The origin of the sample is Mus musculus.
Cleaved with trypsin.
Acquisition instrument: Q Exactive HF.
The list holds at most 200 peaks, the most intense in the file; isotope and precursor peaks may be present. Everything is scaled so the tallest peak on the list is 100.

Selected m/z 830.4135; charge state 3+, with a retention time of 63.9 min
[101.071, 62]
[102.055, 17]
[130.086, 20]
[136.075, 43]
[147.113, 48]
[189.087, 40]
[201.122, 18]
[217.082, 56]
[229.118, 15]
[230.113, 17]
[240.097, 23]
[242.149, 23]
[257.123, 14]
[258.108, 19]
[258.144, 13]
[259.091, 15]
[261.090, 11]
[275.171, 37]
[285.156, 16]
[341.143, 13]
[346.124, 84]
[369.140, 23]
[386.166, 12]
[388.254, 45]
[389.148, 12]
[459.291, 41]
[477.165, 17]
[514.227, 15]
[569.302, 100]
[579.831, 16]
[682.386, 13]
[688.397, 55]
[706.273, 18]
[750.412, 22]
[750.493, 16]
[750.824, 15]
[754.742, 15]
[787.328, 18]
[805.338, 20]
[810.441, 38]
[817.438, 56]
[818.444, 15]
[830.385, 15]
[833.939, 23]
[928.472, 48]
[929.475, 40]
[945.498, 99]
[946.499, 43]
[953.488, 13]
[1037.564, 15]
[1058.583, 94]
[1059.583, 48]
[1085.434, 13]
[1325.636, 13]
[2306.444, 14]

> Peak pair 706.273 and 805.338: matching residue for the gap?
Gap 99.065: valine (V), residue mass 99.068.

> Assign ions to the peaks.
147.11: y1
275.17: y2
388.25: y3
459.29: y4
688.40: y6
817.44: y7
945.50: y8
1058.58: y9
217.08: b2
346.12: b3
477.17: b4
706.27: b6
805.34: b7
130.09: y1-NH3
258.14: y2-NH3
928.47: y8-NH3
833.94: y14-H2O++
787.33: b7-H2O
189.09: a2
201.12: internal-TV
230.11: internal-QT
240.10: internal-QE-H2O
242.15: internal-QI
257.12: internal-QQ
258.11: internal-QE
259.09: internal-EE
261.09: internal-EM
386.17: internal-QQE
389.15: internal-EMQ
514.23: internal-QQEQ
101.07: imm. Q
102.06: imm. E
818.44: y7 iso1
929.48: y8-NH3 iso1
946.50: y8 iso1
1059.58: y9 iso1

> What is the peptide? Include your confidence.
SEEMQTVQQEQILQETQALQK
Confidence: 99%

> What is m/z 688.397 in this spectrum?
The ion at m/z 688.397 is y6, corresponding to the last 6 residues (TQALQK), charge 1+.

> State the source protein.
Plectin (Plec, Q9QXS1), residues 2618 to 2638.